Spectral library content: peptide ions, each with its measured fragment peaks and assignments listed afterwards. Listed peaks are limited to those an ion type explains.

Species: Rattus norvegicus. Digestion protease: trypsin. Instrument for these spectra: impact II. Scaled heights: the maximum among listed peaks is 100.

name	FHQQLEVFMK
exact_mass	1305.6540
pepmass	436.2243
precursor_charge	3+
m/z | Abund | Annotation
--- | --- | ---
201.123 | 23 | int EV-CO
229.117 | 13 | int EV
257.142 | 13 | a2
266.124 | 15 | int HQ
278.154 | 40 | y2
285.136 | 76 | b2
413.191 | 100 | b3
425.221 | 82 | y3
430.219 | 28 | precursor-H2O+++
513.253 | 15 | a4
524.290 | 43 | y4
541.249 | 40 | b4
635.324 | 19 | y5-H2O
637.311 | 18 | b5-NH3
653.330 | 15 | y5
654.330 | 43 | b5
Match confidence: high, 99%

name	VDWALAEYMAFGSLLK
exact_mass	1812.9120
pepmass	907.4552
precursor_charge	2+
m/z | Abund | Annotation
--- | --- | ---
159.093 | 47 | immonium W
364.151 | 33 | int AEY
371.206 | 21 | int WAL
373.150 | 58 | int DWA
401.179 | 100 | b3
460.310 | 23 | y4
472.219 | 71 | b4
486.235 | 22 | int DWAL
495.190 | 25 | int AEYM
517.334 | 69 | y5
664.402 | 53 | y6
735.435 | 68 | y7
866.479 | 33 | y8
1029.551 | 27 | y9
1158.578 | 60 | y10
1229.623 | 37 | y11
1342.714 | 37 | y12
1413.735 | 18 | y13
Match confidence: high, 99%

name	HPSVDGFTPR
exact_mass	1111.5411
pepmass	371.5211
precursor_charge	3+
m/z | Abund | Annotation
--- | --- | ---
175.120 | 28 | y1
185.090 | 19 | int PS
235.121 | 92 | b2
272.170 | 100 | y2
304.139 | 36 | b3-H2O
356.197 | 8 | y3-NH3
373.217 | 52 | y3
399.189 | 9 | int PSVD
403.209 | 31 | b4-H2O
421.216 | 21 | b4
502.275 | 10 | y4-H2O
518.232 | 11 | b5-H2O
575.261 | 11 | b6-H2O
577.302 | 19 | y5
Match confidence: high, 99%